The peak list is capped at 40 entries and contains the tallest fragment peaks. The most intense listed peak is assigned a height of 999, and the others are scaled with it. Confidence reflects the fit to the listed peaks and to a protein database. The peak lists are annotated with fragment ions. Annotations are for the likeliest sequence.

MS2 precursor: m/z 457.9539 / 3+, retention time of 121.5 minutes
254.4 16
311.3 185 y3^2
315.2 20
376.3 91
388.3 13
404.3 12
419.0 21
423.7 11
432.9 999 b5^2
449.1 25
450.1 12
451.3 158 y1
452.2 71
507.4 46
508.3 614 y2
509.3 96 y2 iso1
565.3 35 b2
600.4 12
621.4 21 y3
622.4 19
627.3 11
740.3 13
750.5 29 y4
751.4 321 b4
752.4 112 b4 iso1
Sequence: [+304.2071]-FIGELGK[+304.2071]
Certainty: almost certain
Intensity explained: 87%; Backbone bonds with an ion: 5 of 6; Source protein: Eukaryotic translation initiation factor 4 gamma 2 (EIF4G2, P78344); Species: Homo sapiens; Order taken from the database: F1-I2

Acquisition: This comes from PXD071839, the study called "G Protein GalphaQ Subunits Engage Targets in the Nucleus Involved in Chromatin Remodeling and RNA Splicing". The sample was prepared from Homo sapiens. The sample: strain: HEK293A; material: cells; extract: streptavidin pulldown of biotinylated proteins; multiplexed conditions: Galphaq(Q209L)-TurboID, Galphaq(wild type)-TurboID, TurboID-CaaX control. The enzyme used for digestion was trypsin. Fragmentation was carried out by CID, with Orbitrap Fusion as the instrument. Fragment tolerance: 0.5 m/z.